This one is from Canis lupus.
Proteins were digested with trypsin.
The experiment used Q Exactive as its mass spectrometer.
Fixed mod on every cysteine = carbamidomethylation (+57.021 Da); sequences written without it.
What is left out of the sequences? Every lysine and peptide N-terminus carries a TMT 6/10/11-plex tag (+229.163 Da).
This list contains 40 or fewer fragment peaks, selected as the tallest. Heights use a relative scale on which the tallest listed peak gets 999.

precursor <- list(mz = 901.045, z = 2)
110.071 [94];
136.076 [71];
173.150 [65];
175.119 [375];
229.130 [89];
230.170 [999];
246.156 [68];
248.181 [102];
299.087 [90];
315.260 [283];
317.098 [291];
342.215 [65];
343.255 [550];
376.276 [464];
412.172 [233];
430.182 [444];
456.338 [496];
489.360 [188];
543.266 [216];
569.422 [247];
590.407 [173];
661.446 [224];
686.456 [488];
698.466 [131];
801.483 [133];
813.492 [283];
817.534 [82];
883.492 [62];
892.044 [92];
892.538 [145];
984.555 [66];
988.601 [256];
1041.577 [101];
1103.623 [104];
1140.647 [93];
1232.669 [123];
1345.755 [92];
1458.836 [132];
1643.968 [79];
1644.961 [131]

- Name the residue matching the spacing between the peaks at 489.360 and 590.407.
  Gap 101.047: threonine (T), residue mass 101.048.

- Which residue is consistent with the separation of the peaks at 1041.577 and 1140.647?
  The step is 99.070; valine (V) has residue mass 99.068 and matches it.

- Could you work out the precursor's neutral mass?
  1800.075 Da, i.e. (m/z − 1.00728) × 2.

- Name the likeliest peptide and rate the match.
  * ILIEDGNGVATLK (confidence 99%)

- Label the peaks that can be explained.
  230.170: cleaved tag, 343.255: b1, 456.338: b2, 376.276: y1, 813.492: b5, 315.260: a1, 988.601: y8, 569.422: b3, 661.446: y4, 489.360: y2, 590.407: y3, 892.538: precursor-17^2, 1458.836: y12, 698.466: b4, 1232.669: y10, 1103.623: y9, 1041.577: b8, 1140.647: b9, 892.044: precursor-18^2, 1345.755: y11, 817.534: y6, 984.555: b7

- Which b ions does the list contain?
  b1, b2, b3, b4, b5, b7, b8 and b9.